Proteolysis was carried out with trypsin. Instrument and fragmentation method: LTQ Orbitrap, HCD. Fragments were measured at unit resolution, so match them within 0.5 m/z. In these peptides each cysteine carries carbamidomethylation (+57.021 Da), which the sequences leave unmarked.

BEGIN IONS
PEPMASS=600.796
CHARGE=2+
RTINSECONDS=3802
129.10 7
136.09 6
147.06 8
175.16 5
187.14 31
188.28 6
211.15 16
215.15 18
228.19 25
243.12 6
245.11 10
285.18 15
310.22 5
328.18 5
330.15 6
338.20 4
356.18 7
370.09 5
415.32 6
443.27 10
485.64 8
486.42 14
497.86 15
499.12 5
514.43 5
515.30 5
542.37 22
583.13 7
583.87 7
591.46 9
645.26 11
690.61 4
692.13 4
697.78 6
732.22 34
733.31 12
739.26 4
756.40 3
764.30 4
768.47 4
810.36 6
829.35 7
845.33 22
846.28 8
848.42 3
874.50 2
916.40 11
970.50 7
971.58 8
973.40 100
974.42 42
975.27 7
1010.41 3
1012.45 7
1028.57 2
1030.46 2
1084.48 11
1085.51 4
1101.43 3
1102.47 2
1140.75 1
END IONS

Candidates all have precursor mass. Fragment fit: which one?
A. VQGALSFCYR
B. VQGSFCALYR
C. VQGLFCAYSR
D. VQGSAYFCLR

A fits best. b and y ions with a match: 12 for A, 9 for B, 7 for C and 9 for D.

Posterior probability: 0.99
Fragment annotation: 175.16: y1, 645.26: y4, 732.22: y5, 845.33: y6, 916.40: y7, 973.40: y8, 1101.43: y9, 228.19: b2, 285.18: b3, 356.18: b4, 1084.48: y9-NH3, 542.37: y9-H2O++, 211.15: b2-NH3, 328.18: a4, 136.09: immonium Y, 733.31: y5 iso1, 974.42: y8 iso1, 1085.51: y9-NH3 iso1, 1102.47: y9 iso1